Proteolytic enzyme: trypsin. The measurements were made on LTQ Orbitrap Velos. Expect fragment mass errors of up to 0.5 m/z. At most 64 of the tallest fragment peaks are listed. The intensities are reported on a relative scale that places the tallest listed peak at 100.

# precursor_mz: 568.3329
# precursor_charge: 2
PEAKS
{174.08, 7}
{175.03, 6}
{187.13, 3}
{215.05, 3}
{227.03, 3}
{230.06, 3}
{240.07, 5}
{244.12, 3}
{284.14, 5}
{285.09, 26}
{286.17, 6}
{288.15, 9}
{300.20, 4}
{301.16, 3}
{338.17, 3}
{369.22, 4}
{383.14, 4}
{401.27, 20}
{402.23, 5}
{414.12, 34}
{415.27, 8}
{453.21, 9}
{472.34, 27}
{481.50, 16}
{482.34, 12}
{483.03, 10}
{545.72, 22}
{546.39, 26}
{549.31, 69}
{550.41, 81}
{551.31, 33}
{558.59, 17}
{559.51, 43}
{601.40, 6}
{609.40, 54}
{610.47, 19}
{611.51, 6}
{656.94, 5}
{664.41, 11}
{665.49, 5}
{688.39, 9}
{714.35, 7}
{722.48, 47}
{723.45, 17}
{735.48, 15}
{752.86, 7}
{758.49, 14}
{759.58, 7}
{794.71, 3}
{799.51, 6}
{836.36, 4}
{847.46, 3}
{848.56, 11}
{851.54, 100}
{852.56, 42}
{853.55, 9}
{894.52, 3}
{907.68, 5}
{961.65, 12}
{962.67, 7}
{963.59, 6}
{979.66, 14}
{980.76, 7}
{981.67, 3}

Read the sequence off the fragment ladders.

The precursor, m/z 568.3329 with charge state 2+, has neutral mass 1134.651 Da.

y-ion series, C-terminus onward, starting at 19.018 (water plus a proton):
y2 288.15: +269.13 = a gap (could be L/I + R, in either order)
y3 401.27: +113.12 = L/I
y4 472.34: +71.07 = A
y5 609.40: +137.06 = H
y6 722.48: +113.08 = L/I
y7 851.54: +129.06 = E
y8 979.66: +128.12 = K/Q
Last y ion to MH+: 156.00 = V with the terminal +57.02

b ladder (N-terminus first), start = proton (1.007):
b2 285.09: +284.08 = a gap (could be F + H, or H + M(+15.99), or K/Q + R, in either order)
b3 414.12: +129.03 = E
b5 664.41: +250.29 = a gap (could be H + L/I, or S + Y, in either order)
b6 735.48: +71.07 = A
b7 848.56: +113.08 = L/I
b8 961.65: +113.09 = L/I
Last b ion to whole peptide (MH+, less water): 156.00 = R

(cam)-VQELHALLR is the matched peptide, and its calculated mass is 1134.651 Da. Telling L from I or K from Q takes more than these masses.

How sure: fairly confident, 85%
Fragment matches:
285.09 → b2
288.15 → y2
401.27 → y3
402.23 → y3 iso1
414.12 → b3
415.27 → b3 iso1
472.34 → y4
481.50 → b8++ or y8-H2O++
559.51 → prec-H2O++
609.40 → y5
610.47 → y5 iso1
664.41 → b5
665.49 → b5 iso1
722.48 → y6
723.45 → y6 iso1
735.48 → b6
848.56 → b7
851.54 → y7
852.56 → y7 iso1
961.65 → b8
979.66 → y8
980.76 → y8 iso1